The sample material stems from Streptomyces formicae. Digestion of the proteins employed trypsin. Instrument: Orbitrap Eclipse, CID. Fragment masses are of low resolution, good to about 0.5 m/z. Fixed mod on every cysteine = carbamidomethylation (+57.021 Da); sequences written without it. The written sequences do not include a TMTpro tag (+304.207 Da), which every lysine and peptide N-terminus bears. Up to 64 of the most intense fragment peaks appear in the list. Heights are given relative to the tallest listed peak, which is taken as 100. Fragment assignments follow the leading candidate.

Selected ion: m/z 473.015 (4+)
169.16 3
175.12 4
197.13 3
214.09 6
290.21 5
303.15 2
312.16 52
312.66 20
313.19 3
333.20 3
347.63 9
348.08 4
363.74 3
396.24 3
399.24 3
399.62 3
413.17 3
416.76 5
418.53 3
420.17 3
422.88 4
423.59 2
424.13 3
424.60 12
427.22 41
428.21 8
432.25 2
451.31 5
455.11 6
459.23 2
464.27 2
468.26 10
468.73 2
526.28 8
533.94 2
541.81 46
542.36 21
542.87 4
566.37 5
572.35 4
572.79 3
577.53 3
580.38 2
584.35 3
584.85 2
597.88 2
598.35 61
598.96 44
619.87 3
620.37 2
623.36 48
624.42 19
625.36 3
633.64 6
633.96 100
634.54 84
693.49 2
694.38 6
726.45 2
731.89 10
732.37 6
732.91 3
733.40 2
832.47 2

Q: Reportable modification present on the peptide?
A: Nope.

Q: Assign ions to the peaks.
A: y1 (175.12), y2 (290.21), y5(2+) (312.16), y6(2+) (347.63), y3 (427.22), y3+i (428.21), b1 (468.26), y4 (526.28), b6(2+) (541.81), b7(2+) (598.35), y5 (623.36), b8(2+) (633.96), y6 (694.38), b10(2+) (731.89)

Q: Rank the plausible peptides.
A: YRVPDFLAPVHDR
Posterior probability: 99%

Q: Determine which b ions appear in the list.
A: b1, b6, b7, b8 and b10.

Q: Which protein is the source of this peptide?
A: L-lysine N6-monooxygenase MbtG (KY5_2922, A0A291Q817), residues 339 to 351.

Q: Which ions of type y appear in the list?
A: y1, y2, y3, y4, y5 and y6.

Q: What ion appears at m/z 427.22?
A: What appears at m/z 427.22 is y3, namely the last 3 residues (HDR), charge 1+.